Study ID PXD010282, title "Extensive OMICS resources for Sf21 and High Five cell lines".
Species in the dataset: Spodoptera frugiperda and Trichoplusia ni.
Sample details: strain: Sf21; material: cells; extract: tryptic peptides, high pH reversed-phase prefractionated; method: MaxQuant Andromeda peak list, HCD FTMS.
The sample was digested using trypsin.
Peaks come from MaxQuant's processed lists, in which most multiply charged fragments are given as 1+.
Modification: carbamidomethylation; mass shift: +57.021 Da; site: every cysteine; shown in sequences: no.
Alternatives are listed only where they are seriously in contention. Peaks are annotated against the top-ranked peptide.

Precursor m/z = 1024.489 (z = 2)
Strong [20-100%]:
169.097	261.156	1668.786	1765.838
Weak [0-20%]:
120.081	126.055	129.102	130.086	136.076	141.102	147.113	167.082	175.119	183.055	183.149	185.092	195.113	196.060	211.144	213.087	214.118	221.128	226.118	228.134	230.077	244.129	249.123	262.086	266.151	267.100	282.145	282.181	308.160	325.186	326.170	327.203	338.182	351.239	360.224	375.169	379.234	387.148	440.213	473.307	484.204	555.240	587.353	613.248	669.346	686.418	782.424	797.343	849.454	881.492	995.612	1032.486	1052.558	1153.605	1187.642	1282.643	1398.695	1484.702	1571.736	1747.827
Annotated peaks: y_1 = 147.113; y_2 = 261.156; y_3 = 360.224; y_4 = 473.307; y_5 = 587.353; y_6 = 686.418; b_2 = 213.087; b_3 = 326.170; b_4 = 440.213; b_5 = 555.240; b_8 = 797.343; y_1-H2O = 129.102; y_1-NH3 = 130.086; y_2-NH3 = 244.129; y_10-CH4SO = 1187.642; b_3-H2O = 308.160; a_2 = 185.092; int DGG = 230.077; int PIN = 325.186; int IVN = 327.203
Match: DPINDGGQW[Trp->Kynurenin]DM[Oxidation]IVNLVNK
P(correct): 85%
Other possibilities: something unlisted [15%]
Chemical formula: C87H138N24O31S
Monoisotopic mass: 2046.9681 Da
Matched intensity: 28%
Observed mass: 2046.963 Da
Residues the ladder does not order: D1-P2, G6-Q8, W9-I12